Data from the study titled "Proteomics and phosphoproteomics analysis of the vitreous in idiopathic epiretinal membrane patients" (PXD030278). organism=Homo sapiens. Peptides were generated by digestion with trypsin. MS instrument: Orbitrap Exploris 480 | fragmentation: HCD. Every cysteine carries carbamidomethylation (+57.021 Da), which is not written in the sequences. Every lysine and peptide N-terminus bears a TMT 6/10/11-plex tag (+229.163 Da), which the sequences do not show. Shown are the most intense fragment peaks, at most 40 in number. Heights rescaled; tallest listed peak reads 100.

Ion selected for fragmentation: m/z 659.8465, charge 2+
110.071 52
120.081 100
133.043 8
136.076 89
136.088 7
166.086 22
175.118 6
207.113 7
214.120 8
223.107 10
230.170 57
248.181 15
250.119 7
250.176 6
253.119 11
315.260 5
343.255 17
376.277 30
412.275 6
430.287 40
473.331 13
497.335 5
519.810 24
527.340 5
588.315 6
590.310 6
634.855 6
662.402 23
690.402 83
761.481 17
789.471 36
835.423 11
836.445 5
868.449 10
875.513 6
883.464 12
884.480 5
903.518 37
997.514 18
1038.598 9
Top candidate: LSPYVNYSF [very high, 99%]
Monoisotopic mass: 1317.6808 Da
Intensity explained: 64%
Backbone bonds with an ion: 8 of 8
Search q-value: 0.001
Protein's organism: Homo sapiens
Precursor neutral mass: 1317.678 Da
Annotation: 120.081 is Imm-F, 136.076 is Imm-Y, 166.086 is y1, 214.120 is internal-VN, 230.170 is cleaved tag, 253.119 is y2, 315.260 is a1, 343.255 is b1, 412.275 is b2-H2O, 430.287 is b2, 527.340 is b3, 690.402 is b4, 761.481 is a5, 789.471 is b5, 903.518 is b6